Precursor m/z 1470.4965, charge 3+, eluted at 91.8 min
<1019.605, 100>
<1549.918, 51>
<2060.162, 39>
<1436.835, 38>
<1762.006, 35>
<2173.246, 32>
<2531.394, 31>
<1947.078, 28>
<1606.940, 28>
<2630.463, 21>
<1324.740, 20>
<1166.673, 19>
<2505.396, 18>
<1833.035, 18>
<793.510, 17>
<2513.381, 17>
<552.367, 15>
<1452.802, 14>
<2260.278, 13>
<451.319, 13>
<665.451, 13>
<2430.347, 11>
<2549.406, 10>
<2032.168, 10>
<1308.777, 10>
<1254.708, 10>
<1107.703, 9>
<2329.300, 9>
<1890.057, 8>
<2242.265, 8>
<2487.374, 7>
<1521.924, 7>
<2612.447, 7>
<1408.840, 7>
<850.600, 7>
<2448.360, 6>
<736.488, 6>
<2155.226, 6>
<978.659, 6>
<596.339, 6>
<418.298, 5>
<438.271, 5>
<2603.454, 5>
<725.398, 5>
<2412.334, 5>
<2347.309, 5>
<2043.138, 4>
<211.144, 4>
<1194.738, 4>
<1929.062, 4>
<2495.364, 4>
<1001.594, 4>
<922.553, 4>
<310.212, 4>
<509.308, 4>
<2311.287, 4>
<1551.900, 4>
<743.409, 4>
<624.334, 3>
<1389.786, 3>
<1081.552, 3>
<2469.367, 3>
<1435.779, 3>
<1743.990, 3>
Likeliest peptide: (tmtpro)-IK(tmtpro)QESNQIGPEGGILSSTTVPLVQASFPEGALTK(tmtpro)
Chance of being right: 99%
Other possibilities: none
Elemental formula: C178[13C]21H329N43[15N]6O61
Calculated mass: 4408.4675 Da
Intensity explained: 88%
Backbone bonds with an ion: 29 of 33
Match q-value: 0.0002
Annotated peaks: int. PL 211.144; int. VPL 310.212; b1 418.298; int. PLVQ 438.271; y1 451.319; int. PLVQA 509.308; y2 552.367; int. PLVQAS 596.339; y3 665.451; y4 736.488; y5 793.510; b2 850.600; y6 922.553; b3 978.659; y7-H2O 1001.594; y7 1019.605; b4 1107.703; y8 1166.673; b5 1194.738; b6 1308.777; y10 1324.740; a7 1408.840; y11-NH3 1435.779; b7 1436.835; y11 1452.802; a8 1521.924; b8 1549.918; b9 1606.940; y14-H2O 1743.990; y14 1762.006; b11 1833.035; b12 1890.057; b13-H2O 1929.062; b13 1947.078; a14 2032.168; b14-NH3 2043.138; b14 2060.162; b15-H2O 2155.226; b15 2173.246; b16-H2O 2242.265; b16 2260.278; b17-H2O 2329.300; b17 2347.309; b18-H2O 2430.347; b18 2448.360; b19-H2O 2531.394; b19 2549.406; b20-H2O 2630.463

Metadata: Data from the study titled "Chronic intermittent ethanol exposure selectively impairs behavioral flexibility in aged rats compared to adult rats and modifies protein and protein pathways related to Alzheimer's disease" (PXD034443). In terms of species, the sample is from Rattus norvegicus. The sample: material: hippocampus; time: aged (70 weeks old at start); tmt mix: ethanol gavage and water gavage rats; fraction: 11. Proteolysis: trypsin. Source instrument: Q Exactive HF.